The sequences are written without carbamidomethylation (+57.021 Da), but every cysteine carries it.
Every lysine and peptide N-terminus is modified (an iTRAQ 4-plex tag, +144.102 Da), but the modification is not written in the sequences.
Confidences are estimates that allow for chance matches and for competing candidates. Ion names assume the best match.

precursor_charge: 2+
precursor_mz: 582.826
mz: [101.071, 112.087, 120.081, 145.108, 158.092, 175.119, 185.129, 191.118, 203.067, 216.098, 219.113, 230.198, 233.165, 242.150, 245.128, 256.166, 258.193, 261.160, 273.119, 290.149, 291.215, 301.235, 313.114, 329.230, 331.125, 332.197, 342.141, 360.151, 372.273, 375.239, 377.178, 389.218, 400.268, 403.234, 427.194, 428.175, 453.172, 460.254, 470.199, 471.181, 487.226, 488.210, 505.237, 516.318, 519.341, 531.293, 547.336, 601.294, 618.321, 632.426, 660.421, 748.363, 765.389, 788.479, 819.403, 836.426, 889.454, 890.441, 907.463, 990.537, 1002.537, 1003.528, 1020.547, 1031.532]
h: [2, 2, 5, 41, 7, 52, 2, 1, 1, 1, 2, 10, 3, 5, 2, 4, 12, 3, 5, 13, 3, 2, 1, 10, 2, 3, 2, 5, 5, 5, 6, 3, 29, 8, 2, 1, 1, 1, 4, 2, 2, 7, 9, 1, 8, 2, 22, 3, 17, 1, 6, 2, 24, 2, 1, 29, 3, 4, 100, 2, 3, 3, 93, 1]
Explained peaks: y1 = 175.119, y2 = 290.149, y3 = 377.178, y4 = 505.237, y5 = 618.321, y6 = 765.389, y7 = 836.426, y8 = 907.463, b1 = 258.193, b2 = 329.230, b3 = 400.268, b4 = 547.336, b5 = 660.421, b6 = 788.479, b8 = 990.537, y1-NH3 = 158.092, y2-NH3 = 273.119, y3-NH3 = 360.151, y4-H2O = 487.226, y4-NH3 = 488.210, y5-NH3 = 601.294, y6-NH3 = 748.363, y7-NH3 = 819.403, y8-H2O = 889.454, y8-NH3 = 890.441, a1 = 230.198, a2 = 301.235, a3 = 372.273, a4 = 519.341, a5 = 632.426, int(AF-CO) = 191.118, int(SD) = 203.067, int(QS) = 216.098, int(AF) = 219.113, int(FL-CO) = 233.165, int(LQ) = 242.150, int(FL) = 261.160, int(QSD-H2O) = 313.114, int(QSD) = 331.125, int(AFL) = 332.197, int(FLQ) = 389.218, int(AAFL) = 403.234, int(AFLQ) = 460.254, immonium Q = 101.071, immonium R-NH3 = 112.087, immonium F = 120.081, whole tag = 145.108
Peptide call: IAAFLQSDR
ID confidence: almost certain
Alternative assignments: none found
Modifications: only the fixed ones; Molecular formula: C49[13C]3H85N14[15N]O15; Calculated mass: 1163.6421 Da; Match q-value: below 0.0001; Protein: Glutathione S-transferase Mu 5 (Gstm5, P48774); Neutral mass: 1163.637 Da; Stretches of unproven order: none

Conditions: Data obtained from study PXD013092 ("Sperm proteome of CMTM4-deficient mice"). The sample was taken from Mus musculus. Sample conditions: material: sperm; itraq mix: Cmtm4 knockout and wild type. Proteolytic enzyme: trypsin. These spectra were measured on Q Exactive.